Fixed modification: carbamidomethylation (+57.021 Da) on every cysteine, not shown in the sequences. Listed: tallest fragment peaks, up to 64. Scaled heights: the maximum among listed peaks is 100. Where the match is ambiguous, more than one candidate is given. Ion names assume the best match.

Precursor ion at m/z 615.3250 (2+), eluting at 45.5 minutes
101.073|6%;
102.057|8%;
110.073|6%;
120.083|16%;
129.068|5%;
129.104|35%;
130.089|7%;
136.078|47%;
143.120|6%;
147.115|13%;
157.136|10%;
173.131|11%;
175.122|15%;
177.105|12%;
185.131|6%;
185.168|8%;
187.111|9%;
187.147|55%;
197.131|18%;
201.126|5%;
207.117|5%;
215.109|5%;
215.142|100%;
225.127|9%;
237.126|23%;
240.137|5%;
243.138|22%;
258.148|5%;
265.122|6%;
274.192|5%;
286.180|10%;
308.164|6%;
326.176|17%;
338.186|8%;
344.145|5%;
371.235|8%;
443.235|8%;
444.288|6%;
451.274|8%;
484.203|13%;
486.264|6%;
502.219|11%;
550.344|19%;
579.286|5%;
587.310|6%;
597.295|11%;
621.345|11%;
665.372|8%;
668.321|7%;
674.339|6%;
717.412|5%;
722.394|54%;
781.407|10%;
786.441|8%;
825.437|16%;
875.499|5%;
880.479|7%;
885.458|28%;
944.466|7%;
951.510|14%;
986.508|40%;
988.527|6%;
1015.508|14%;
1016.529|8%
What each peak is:
102.057 → a1
136.078 → Imm-Y
175.122 → y1
215.142 → a2
225.127 → b2-H2O
237.126 → TY-CO internal
243.138 → b2
265.122 → TY internal
326.176 → b3-H2O
338.186 → y2
443.235 → y7(2+)
451.274 → y3
550.344 → y4
665.372 → y5
722.394 → y6
885.458 → y7
986.508 → y8
Peptide call: EITYGDVIYR as its M+1 isotope (strong, 90%)
Calculated mass: 1227.6136 Da
Likely co-fragmented peptide: TLAYLM(ox)NM(ox)LK [z=2] - y1 147.115, b3 286.180, y5 668.321, y6 781.407, y7 944.466, y8 1015.508

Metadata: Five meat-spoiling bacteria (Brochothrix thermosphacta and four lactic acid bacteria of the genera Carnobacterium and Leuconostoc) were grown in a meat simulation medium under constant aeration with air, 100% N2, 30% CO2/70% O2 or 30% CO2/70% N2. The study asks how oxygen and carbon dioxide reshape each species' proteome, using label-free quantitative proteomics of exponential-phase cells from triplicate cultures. Sample details: material: bacterial cells; medium: meat simulation medium; time: exponential growth phase. The protease here was trypsin. Fragmentation by HCD; spectra measured on Q Exactive HF-X.